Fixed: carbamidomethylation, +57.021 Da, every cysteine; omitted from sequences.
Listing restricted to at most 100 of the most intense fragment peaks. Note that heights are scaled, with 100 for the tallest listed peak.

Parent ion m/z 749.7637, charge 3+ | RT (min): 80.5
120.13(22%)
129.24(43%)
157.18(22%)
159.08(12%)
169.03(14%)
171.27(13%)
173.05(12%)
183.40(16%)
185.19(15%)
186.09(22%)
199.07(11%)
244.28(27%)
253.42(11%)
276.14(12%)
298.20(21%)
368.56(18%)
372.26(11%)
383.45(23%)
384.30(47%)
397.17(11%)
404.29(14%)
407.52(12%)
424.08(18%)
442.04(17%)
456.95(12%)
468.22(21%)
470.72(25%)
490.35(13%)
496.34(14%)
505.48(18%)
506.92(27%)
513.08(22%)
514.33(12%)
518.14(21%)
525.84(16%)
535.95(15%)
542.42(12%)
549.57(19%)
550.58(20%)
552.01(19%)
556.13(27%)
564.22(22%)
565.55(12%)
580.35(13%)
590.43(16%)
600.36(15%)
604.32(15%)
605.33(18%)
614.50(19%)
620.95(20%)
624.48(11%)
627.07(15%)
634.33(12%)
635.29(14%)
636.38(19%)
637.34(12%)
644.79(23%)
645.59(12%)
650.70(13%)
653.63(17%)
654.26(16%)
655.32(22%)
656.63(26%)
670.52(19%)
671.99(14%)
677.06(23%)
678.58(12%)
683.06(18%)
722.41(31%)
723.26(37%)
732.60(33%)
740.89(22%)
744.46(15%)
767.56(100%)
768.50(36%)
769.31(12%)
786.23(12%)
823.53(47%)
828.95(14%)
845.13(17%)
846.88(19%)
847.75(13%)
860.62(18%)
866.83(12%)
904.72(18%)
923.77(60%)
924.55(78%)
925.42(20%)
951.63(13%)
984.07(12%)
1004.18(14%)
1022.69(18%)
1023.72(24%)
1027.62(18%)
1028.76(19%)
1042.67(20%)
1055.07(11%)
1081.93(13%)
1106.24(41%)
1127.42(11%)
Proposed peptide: FKVQPDPASGVVVGVPEALLPK
Estimated probability: 0.98
Competing matches: none close
Modifications: none
Chemical formula: C105H171N25O29
Calculated mass: 2246.2675 Da
Error: +0.8 ppm
Share of listed intensity explained: 21%
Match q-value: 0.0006
Observed mass: 2246.269 Da
Stretches of unproven order: F1-P5, D6-G10, E17-L20, P21-K22
Marked peaks:
244.28: y2
670.52: y6
767.56: y7
384.30: y7^2
866.83: y8
923.77: y9
1022.69: y10
600.36: b5
1027.62: b10
564.22: b11^2
129.24: y1-H2O
768.50: y7 iso1

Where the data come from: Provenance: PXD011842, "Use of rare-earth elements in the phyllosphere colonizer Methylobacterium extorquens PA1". The biological material was derived from Methylorubrum extorquens PA1. The sample: strain: PA1; material: bacterial cells. Protease: trypsin. Fragmentation by HCD; spectra measured on Orbitrap Fusion. Fragment masses are of low resolution, good to about 0.5 m/z.